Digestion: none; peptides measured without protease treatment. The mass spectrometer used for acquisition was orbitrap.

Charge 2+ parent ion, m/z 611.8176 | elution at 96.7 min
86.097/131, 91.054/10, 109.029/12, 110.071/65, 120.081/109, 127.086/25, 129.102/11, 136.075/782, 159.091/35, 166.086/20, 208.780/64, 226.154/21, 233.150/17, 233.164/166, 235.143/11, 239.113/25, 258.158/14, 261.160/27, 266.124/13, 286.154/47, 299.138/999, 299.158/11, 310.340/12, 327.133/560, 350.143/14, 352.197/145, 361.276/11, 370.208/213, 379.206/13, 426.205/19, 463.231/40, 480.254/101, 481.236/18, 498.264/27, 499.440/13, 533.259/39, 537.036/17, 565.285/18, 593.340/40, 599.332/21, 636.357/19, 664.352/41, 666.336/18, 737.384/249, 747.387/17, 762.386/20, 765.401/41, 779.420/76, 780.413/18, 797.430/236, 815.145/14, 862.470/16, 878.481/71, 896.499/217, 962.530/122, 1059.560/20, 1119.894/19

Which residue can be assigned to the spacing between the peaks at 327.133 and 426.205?
gap=99.072; residue=valine (V); residue mass=99.068

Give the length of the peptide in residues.
Peptide length = 9 residues.

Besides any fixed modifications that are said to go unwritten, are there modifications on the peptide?
No reportable modification.

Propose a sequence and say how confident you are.
YYVWLQHTL 99%

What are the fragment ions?
y2 +TL at 233.150, y3 +H at 370.208, y4 +Q at 498.264, y6 +WL at 797.430, y7 +V at 896.499, y8 +Y at 1059.560, b2 +YY at 327.133, b3 +V at 426.205, y3-H2O at 352.197, y4-H2O at 480.254, y4-NH3 at 481.236, y5-H2O at 593.340, y6-H2O at 779.420, y7-H2O at 878.481, a2 at 299.138, internal HT at 239.113, internal VW-CO at 258.158, internal QH at 266.124, internal VW at 286.154, internal LQH at 379.206, internal WLQH at 565.285, immonium L/I at 86.097, immonium H at 110.071, immonium Y at 136.075, immonium W at 159.091

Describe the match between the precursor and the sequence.
Theoretical m/z = 611.8164, thus error = +2.0 ppm.

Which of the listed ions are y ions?
y2, y3, y4, y6, y7 and y8.

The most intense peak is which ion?
That's a2 at m/z 299.138, in other words the first 2 residues (YY), charge 1+, minus CO.

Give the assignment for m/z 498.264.
mz=498.264; ion=y4; description=the last 4 residues (QHTL), charge 1+